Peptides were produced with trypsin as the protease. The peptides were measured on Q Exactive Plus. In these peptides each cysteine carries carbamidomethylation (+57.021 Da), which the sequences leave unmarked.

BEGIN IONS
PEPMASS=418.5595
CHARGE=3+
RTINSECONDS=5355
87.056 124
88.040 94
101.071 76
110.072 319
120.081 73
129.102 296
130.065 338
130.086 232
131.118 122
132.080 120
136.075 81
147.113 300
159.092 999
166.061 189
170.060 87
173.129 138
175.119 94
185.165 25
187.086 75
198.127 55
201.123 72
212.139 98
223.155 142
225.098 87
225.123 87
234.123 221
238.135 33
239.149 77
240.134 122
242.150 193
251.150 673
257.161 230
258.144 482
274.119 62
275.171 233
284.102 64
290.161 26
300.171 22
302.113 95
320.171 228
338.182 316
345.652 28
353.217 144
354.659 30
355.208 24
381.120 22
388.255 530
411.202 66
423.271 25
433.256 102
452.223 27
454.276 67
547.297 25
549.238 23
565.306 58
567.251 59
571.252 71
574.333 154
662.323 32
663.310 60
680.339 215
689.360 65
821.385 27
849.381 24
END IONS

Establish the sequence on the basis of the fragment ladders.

Converting the precursor at m/z 418.5595 (3+) to neutral mass gives 1252.657 Da.

y ions: C-terminus first, starting mass water plus a proton (19.018):
y1 147.113: +128.095 = K
y2 275.171: +128.058 = Q
y3 388.255: +113.084 = L/I
y4 574.333: +186.078 = W
y5 689.360: +115.027 = D
Whole peptide (MH+) minus the last y ion: 564.30 = a gap (residues unknown)

The b series is read from the N-terminus and starts from a proton (1.007):
b2 251.150: +250.143 = a gap consistent with H + L/I
b3 338.182: +87.032 = S
b5 565.306: +227.124 = a gap consistent with A + R, or L/I + N, or Q + V
b6 680.339: +115.033 = D

Reading, N- to C-terminus: {250.143}S{227.124}DWLQK (unresolved stretches are given as masses). Each L may be isoleucine.

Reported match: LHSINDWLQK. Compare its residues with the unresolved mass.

LH weighs 250.143, for the gap of 250.143.
IN weighs 227.127, for the gap of 227.124.
The whole peptide comes to 1252.656 Da, against 1252.657 measured.

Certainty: very high
Identified fragments: y1 at 147.113; y2 at 275.171; y3 at 388.255; y4 at 574.333; y5 at 689.360; b2 at 251.150; b3 at 338.182; b5 at 565.306; b6 at 680.339; y1-H2O at 129.102; y1-NH3 at 130.086; y2-H2O at 257.161; y2-NH3 at 258.144; b3-H2O at 320.171; b4-H2O at 433.256; b5-H2O at 547.297; b6-H2O at 662.323; b6-NH3 at 663.310; b7-NH3 at 849.381; a2 at 223.155; SI-CO internal at 173.129; SI internal at 201.123; HS internal at 225.098; LQ internal at 242.150; DW-CO internal at 274.119; WL internal at 300.171; DW internal at 302.113; HSIN internal at 452.223; Imm-N at 87.056; Imm-D at 88.040; Imm-Q at 101.071; Imm-H at 110.072; Imm-W at 159.092